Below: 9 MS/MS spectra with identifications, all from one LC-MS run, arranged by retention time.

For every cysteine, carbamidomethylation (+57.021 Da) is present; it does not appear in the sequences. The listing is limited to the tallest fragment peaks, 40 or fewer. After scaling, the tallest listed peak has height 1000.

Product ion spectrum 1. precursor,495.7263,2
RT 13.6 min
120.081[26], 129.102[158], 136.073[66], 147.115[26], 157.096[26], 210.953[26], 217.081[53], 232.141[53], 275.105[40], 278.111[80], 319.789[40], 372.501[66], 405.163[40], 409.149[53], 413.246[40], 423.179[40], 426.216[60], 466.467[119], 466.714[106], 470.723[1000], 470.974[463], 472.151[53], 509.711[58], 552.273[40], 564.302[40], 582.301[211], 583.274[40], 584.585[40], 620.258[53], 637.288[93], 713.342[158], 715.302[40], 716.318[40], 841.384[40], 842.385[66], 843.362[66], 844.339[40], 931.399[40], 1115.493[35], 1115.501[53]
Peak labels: y1 +K 147.115 | y5 582.301 | y6 +M 713.342 | b2 +NY 278.111 | b3 +M 409.149 | b7 844.339 | y1-H2O 129.102 | imm. Y 136.073
Candidate: NYMPSNHK
Match probability: 90%
Alternatives: n/a
Backbone bonds with an ion: 3 of 7; Stretches of unproven order: N1-Y2, P4-H7

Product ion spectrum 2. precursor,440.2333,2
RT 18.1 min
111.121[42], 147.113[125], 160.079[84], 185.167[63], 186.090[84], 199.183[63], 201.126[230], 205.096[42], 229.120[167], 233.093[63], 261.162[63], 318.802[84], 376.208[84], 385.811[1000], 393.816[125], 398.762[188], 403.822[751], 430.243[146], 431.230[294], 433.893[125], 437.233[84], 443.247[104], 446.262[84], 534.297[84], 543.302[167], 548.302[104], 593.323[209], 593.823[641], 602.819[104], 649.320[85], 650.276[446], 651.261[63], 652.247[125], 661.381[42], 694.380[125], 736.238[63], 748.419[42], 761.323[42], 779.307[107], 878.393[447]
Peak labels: y1 +K 147.113 | y4 +VAE 446.262 | y6 +TF 694.380 | b2 +AN 186.090 | prec-H2O++ 431.230
Candidate: ANTFVAEK
Match probability: 90%
Alternatives: n/a
Backbone bonds with an ion: 3 of 7; Stretches of unproven order: A1-N2, T3-F4, V5-E7

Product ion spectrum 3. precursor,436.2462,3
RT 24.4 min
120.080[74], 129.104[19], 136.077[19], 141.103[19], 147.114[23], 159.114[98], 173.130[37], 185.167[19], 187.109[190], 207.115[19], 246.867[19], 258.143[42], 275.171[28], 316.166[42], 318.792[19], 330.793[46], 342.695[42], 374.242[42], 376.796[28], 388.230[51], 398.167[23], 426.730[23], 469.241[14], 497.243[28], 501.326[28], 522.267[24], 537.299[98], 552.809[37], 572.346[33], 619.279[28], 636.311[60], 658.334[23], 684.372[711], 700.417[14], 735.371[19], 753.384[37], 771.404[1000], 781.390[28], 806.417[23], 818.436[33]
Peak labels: y4 388.230 | y6 +AI 572.346 | b7 522.267 | b8 +N 636.311 | b9 +V 735.371 | b10 +A 806.417 | b8-NH3 619.279 | a2 141.103
Candidate: APGGAPANVAIAAAR
Match probability: 90%
Alternatives: n/a
Backbone bonds with an ion: 5 of 14; Stretches of unproven order: A1-A7, A12-R15

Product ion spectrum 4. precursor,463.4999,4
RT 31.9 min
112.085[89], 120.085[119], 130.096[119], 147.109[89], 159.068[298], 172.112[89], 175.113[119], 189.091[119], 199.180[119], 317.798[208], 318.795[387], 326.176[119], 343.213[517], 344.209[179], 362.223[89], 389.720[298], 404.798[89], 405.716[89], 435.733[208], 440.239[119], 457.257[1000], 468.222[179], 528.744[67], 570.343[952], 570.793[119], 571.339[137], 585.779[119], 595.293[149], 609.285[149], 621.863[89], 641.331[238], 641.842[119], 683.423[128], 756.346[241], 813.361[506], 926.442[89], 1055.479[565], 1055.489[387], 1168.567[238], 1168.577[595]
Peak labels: y3 +PAR 343.213 | y3++ 172.112 | y4 +N 457.257 | y5 +I 570.343 | y6 +L 683.423 | b5 595.293 | b8 +PSF 926.442 | b9 +E 1055.479 | b10 +I 1168.567 | b11++ +L 641.331 | y3-NH3 326.176
Candidate: KAEHEPSFEILINPAR
Match probability: 90%
Alternatives: n/a
Backbone bonds with an ion: 7 of 15; Stretches of unproven order: K1-E5, P6-F8, P14-R16

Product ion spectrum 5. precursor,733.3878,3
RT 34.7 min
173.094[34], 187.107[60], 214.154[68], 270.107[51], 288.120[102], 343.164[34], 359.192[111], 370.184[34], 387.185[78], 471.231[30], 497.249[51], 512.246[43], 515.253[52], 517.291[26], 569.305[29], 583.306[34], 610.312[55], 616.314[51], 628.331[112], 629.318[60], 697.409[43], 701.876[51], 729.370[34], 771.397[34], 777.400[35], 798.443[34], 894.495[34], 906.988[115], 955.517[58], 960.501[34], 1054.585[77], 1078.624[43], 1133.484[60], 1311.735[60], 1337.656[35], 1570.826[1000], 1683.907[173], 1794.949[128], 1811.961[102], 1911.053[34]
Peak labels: y7 771.397 | y9 +IA 955.517 | y10 +V 1054.585 | y14++ 701.876 | y16 +PA 1570.826 | y17 +L 1683.907 | y18 +Q 1811.961 | y19 +V 1911.053 | b2 +AT 173.094 | b3 +D 288.120 | b4 +V 387.185 | b5 +Q 515.253 | b6 +L 628.331 | y16-NH3++ 777.400 | y18-NH3 1794.949 | b3-H2O 270.107 | b6-H2O 610.312 | a4 359.192 | internal DVQ 343.164
Candidate: ATDVQLPAGGSFVIAHSLAESK
Match probability: 90%
Alternatives: n/a
Backbone bonds with an ion: 9 of 21; Stretches of unproven order: A1-T2, P7-A8, G9-F12, I14-A15, H16-K22

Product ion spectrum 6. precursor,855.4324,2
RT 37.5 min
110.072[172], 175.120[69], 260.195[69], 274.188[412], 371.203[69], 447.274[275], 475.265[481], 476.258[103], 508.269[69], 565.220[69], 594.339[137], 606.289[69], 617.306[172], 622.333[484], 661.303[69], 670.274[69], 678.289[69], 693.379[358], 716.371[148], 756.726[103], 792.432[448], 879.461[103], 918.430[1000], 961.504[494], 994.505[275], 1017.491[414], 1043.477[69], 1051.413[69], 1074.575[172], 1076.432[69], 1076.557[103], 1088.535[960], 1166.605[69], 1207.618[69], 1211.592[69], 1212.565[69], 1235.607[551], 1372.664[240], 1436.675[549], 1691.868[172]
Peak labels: y1 +R 175.120 | y2 +V 274.188 | y5 +NND 617.306 | y6 +V 716.371 | y8 +SD 918.430 | y9 +V 1017.491 | y10 +A 1088.535 | y11 +F 1235.607 | y12 +H 1372.664 | b4 475.265 | b5 +F 622.333 | b6 +A 693.379 | b7 +V 792.432 | b8 +S 879.461 | b9 +D 994.505 | b11 +VN 1207.618 | b13 +ND 1436.675 | y3-H2O 371.203 | b10-NH3 1076.557 | a4 447.274 | a5 594.339 | imm. H 110.072
Candidate: (-17.03)-QLLHFAVSDVNNDVR
Match probability: 99%
Alternatives: n/a
Backbone bonds with an ion: 11 of 14; Stretches of unproven order: Q1-L3, N12-D13

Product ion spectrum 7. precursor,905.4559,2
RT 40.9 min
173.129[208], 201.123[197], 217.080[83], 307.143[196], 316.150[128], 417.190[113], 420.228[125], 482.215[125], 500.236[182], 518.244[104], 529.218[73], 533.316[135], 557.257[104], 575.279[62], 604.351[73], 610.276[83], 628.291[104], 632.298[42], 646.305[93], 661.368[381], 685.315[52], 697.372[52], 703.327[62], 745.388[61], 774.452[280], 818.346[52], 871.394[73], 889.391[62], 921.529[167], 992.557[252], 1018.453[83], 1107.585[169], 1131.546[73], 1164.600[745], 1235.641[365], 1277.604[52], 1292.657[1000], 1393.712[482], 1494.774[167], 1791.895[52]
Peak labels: y2 +CK 307.143 | y3 +L 420.228 | y4 +L 533.316 | y5 +A 604.351 | y6 +G 661.368 | y7 +I 774.452 | y8 +F 921.529 | y9 +A 992.557 | y10 +D 1107.585 | y11 +G 1164.600 | y12 +A 1235.641 | y13 +G 1292.657 | y14 +T 1393.712 | y14++ 697.372 | y15 +T 1494.774 | b2 +TV 201.123 | b3 +D 316.150 | b5 +TT 518.244 | b7 +GA 646.305 | b8 +G 703.327 | b9 +D 818.346 | b10 +A 889.391 | b14 1277.604 | b5-H2O 500.236 | b6-H2O 557.257 | b7-H2O 628.291 | b8-H2O 685.315 | b10-H2O 871.394 | b11-H2O 1018.453 | b12-H2O 1131.546 | a2 173.129 | internal DT 217.080
Candidate: TVDTTGAGDAFIGALLCK
Match probability: 99%
Alternatives: n/a
Backbone bonds with an ion: 15 of 17; Stretches of unproven order: T1-V2, C17-K18

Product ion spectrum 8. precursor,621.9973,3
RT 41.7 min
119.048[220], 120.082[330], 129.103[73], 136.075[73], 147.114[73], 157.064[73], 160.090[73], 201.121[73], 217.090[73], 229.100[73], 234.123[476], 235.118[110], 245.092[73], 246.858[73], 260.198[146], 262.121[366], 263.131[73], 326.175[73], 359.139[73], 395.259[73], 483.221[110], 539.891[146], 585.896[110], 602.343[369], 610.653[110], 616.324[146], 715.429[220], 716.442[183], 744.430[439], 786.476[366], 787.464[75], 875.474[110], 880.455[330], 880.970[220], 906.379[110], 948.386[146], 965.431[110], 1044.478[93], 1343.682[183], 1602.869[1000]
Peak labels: y1 +K 147.114 | y2 +L 260.198 | y5 +NLD 602.343 | y6 +I 715.429 | y7 +A 786.476 | y13++ 744.430 | y14 +D 1602.869 | y15++ +F 875.474 | b2 +NF 262.121 | b8 965.431 | b8++ 483.221 | y1-H2O 129.103 | b2-NH3 245.092 | b3-H2O 359.139 | a2 234.123 | prec-NH3+++ 616.324 | imm. F 120.082
Candidate: NFDFRPGMIAINLDLK
Match probability: 99%
Alternatives: n/a
Backbone bonds with an ion: 9 of 15; Stretches of unproven order: F4-M8, N12-D14

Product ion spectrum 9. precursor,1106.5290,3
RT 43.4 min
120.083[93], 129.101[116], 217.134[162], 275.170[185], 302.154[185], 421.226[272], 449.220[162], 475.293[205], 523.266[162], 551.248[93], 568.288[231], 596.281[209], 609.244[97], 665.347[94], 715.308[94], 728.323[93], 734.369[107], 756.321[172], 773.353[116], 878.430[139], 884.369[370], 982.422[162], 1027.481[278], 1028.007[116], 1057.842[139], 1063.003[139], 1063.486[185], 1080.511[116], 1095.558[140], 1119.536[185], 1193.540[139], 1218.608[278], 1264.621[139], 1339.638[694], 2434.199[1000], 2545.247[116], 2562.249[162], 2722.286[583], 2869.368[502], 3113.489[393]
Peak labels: y3 +GAK 275.170 | y5 +SI 475.293 | y9 982.422 | y12 +PFI 1339.638 | y13++ +K 734.369 | y19++ 1027.481 | y20++ +A 1063.003 | y21++ +I 1119.536 | y23 +PV 2434.199 | y24 +Q 2562.249 | y25 +C 2722.286 | y26 +F 2869.368 | y28 +PF 3113.489 | b3 +FGP 302.154 | b4 +F 449.220 | b5 +F 596.281 | b6 +C 756.321 | b7 +Q 884.369 | b9 +PV 1080.511 | b11 +IA 1264.621 | y1-H2O 129.101 | y24-NH3 2545.247 | b9-NH3 1063.486 | a4 421.226 | a5 568.288 | a6 728.323 | imm. F 120.083
Candidate: FGPFFCQPVIAGLGDEDKPFICTMDSIGAK
Match probability: 90%
Alternatives: n/a
Backbone bonds with an ion: 14 of 29; Stretches of unproven order: F1-G2, P8-V9, G12-D17, P19-I21, C22-D25, S26-I27, G28-K30

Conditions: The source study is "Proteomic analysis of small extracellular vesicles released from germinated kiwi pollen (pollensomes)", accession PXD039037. The sample was taken from Actinidia chinensis. EVs pelleted by ultracentrifugation (100000 g) from germination medium, lysed in RIPA, S-trap trypsin digestion, RP-HPLC (C18 microflow) on TripleTOF 6600+, data-dependent acquisition (Top 30). Sample conditions: material: extracellular vesicles from pollen; treatment: germinated pollen; medium: germination medium (10% sucrose, boric acid, calcium nitrate). Enzymatic digestion was performed using trypsin. Source instrument: TripleTOF 6600.